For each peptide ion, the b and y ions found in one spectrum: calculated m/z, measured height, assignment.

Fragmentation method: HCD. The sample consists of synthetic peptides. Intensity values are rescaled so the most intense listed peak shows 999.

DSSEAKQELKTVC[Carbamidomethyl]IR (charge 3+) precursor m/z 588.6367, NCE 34
175.119   916 (y1)
203.066   305 (b2)
288.203   111 (y2)
388.726   139 (y6 2+)
419.141   28 (b4)
445.268   83 (y7 2+)
448.234   305 (y3)
490.178   55 (b5)
509.789   55 (y8 2+)
547.302   416 (y4)
573.819   139 (y9 2+)
618.273   55 (b6)
637.866   194 (y10 2+)
648.350   999 (y5)
673.385   361 (y11 2+)
737.906   194 (y12 2+)
776.445   278 (y6)
781.422   389 (y13 2+)
875.374   139 (b8)
889.529   83 (y7)
988.458   55 (b9)
1018.571   83 (y8)
1146.630   55 (y9)

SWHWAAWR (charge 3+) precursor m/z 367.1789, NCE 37
175.119   839 (y1)
345.180   40 (y5 2+)
361.198   420 (y2)
411.178   230 (b3)
413.709   110 (y6 2+)
432.235   519 (y3)
503.272   789 (y4)
689.352   999 (y5)
826.411   80 (y6)

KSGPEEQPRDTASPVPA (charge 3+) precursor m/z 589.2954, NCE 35
187.108   999 (y2)
216.134   10 (b2)
628.294   20 (b6)
648.813   30 (b12 2+)
692.329   160 (b13 2+)
740.855   100 (b14 2+)
790.389   160 (b15 2+)

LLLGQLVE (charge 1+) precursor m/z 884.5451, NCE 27
148.060   20 (y1)
227.175   250 (b2)
247.129   50 (y2)
340.259   220 (b3)
360.213   70 (y3)
397.281   90 (b4)
488.271   130 (y4)
525.340   979 (b5)
545.293   120 (y5)
638.424   999 (b6)
658.377   280 (y6)
737.492   599 (b7)
771.461   40 (y7)

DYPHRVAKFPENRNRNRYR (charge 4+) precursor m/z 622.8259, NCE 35
175.119   400 (y1)
279.098   100 (b2)
304.667   33 (y4 2+)
338.182   67 (y2)
382.717   33 (y5 2+)
383.543   300 (y8 3+)
384.693   67 (b6 2+)
447.563   67 (b11 3+)
458.908   200 (y10 3+)
484.259   67 (b8 2+)
507.931   67 (y11 3+)
517.789   33 (y7 2+)
557.793   166 (b9 2+)
574.811   67 (y8 2+)
607.331   100 (y14 3+)
608.326   466 (y4)
659.365   100 (y15 3+)
669.310   67 (b5)
670.841   200 (b11 2+)
687.859   500 (y10 2+)
705.051   166 (y16 3+)
737.402   999 (y17 3+)
761.393   100 (y11 2+)
825.440   100 (y12 2+)
967.511   67 (b8)